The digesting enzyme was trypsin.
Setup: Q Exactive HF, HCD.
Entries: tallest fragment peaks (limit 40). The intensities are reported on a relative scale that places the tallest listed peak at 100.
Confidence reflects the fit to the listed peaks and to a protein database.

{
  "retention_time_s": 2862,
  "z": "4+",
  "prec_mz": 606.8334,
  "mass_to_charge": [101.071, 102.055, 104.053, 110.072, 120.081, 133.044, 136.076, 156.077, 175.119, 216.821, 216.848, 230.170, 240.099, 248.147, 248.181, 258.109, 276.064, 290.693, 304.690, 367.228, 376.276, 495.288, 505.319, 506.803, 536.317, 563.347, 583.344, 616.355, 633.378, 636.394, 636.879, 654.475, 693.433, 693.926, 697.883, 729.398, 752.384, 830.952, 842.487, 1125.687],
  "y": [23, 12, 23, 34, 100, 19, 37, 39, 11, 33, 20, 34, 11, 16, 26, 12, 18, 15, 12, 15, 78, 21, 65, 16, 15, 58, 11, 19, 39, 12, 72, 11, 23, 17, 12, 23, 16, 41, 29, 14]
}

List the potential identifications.
#1 (tmt)-IRPESSILFLC(cam)DMQEK(tmt) (99%)

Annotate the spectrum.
[(101.07, "Imm-Q"), (102.06, "Imm-E"), (104.05, "Imm-M"), (120.08, "Imm-F"), (133.04, "Imm-C(cam)"), (230.17, "tag ion"), (240.10, "int QE-H2O"), (258.11, "int QE"), (276.06, "int C(cam)D"), (376.28, "y1"), (505.32, "y2"), (506.80, "b7++"), (563.35, "b8++"), (616.36, "y3-NH3"), (633.38, "y3"), (636.88, "b9++"), (830.95, "b12++"), (1125.69, "b8")]

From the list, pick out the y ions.
y1, y2 and y3.

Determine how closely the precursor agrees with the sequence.
Theoretical m/z 606.8312; mass error +3.6 ppm.

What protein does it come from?
Isochorismatase domain containing 2A (Isoc2a, A0A8I6GL72), residues 11 to 26.

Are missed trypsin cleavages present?
Zero.